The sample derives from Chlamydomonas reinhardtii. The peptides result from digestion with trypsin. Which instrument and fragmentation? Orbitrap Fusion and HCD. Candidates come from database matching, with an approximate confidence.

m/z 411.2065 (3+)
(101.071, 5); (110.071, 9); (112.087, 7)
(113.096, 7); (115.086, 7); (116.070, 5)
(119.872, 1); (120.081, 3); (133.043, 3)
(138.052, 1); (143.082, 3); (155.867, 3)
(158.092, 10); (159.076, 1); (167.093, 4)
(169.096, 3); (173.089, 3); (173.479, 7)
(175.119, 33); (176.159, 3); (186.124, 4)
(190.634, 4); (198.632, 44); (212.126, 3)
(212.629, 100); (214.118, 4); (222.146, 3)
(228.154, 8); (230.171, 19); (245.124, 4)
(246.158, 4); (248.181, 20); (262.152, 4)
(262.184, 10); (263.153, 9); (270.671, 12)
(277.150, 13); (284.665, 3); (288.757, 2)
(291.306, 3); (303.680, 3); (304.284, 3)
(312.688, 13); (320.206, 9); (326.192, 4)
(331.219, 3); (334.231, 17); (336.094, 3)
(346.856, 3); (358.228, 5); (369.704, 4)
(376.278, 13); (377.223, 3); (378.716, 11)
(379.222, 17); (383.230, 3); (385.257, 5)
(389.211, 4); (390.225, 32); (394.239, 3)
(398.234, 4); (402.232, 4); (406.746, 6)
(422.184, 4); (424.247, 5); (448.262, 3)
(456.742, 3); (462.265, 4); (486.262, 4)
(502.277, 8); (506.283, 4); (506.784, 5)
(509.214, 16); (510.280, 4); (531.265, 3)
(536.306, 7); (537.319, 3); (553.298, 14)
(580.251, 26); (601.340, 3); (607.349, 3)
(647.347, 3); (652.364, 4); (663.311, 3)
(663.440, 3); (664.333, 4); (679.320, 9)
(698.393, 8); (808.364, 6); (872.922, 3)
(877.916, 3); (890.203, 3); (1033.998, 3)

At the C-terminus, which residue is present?
The residue is arginine (R).

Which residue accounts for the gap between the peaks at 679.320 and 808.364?
The spacing comes out at 129.044. That corresponds to glutamate (E), residue mass 129.043.

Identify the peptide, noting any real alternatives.
[+229.1629]-H[+57.0215]EVASC[+57.0215]SR (probable, 90%)

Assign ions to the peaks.
ion	m/z
imm(H)	110.07
imm(R-NH3)	112.09
imm(C(cam))	133.04
y1-NH3	158.09
y1	175.12
b1^2	212.63
tag ion	230.17
y2-NH3	245.12
y2	262.15
b2^2	277.15
y3	422.18
b1	424.25
y4	509.21
b2	553.30
y5	580.25
b3	652.36
y6	679.32
y7	808.36

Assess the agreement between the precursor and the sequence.
Error in ppm: -0.1 (calculated m/z 411.2065).